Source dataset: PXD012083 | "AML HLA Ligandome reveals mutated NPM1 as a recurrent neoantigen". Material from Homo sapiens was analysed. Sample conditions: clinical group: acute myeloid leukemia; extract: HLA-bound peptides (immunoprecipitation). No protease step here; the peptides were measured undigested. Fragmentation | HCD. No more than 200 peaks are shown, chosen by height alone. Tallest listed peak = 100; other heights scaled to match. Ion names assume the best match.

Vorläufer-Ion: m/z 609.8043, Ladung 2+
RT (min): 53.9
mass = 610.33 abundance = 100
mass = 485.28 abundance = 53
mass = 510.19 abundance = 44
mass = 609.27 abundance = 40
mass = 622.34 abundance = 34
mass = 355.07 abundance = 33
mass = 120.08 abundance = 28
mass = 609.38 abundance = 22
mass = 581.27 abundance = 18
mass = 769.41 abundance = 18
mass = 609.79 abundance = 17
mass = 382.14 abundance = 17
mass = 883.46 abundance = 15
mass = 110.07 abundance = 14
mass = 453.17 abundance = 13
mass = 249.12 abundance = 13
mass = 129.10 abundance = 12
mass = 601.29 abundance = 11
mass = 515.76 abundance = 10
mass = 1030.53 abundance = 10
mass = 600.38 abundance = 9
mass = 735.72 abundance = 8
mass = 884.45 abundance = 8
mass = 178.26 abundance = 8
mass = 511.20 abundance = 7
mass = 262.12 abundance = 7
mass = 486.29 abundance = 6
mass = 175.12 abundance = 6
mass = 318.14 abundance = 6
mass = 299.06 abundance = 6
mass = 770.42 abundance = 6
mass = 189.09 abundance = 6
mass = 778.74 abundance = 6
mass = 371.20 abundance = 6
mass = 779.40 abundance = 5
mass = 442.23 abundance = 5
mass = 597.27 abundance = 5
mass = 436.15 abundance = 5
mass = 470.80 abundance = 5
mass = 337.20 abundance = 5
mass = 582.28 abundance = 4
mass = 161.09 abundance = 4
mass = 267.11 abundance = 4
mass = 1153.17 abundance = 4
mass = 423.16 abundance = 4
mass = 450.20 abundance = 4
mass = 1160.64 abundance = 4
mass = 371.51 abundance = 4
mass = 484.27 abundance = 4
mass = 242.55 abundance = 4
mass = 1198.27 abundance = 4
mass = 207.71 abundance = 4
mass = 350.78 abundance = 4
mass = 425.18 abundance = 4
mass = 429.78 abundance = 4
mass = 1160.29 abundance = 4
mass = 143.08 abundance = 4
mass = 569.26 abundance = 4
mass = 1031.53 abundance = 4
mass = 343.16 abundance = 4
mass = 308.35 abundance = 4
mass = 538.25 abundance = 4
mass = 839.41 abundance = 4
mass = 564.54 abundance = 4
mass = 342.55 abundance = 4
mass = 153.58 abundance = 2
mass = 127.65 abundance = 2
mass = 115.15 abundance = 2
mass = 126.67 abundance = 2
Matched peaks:
110.07  H immonium
120.08  F immonium
161.09  a2
175.12  y1
189.09  b2
249.12  internal TF
262.12  internal FN
318.14  b3-H2O
371.20  y3-NH3
442.23  y7^2
450.20  b4
485.28  y4
486.29  y4 M+1
515.76  y8^2
597.27  b5
601.29  parent-NH3^2
622.34  y5
769.41  y6
883.46  y7
884.45  y7 M+1
1030.53  y8
1031.53  y8 M+1
Possible sequences: {"STFNFHPNVR": "near certain"}
Chemical formula: C55H79N17O15 | Intensity explained: 36% | Taxon: Homo sapiens | Observed mass: 1217.594 Da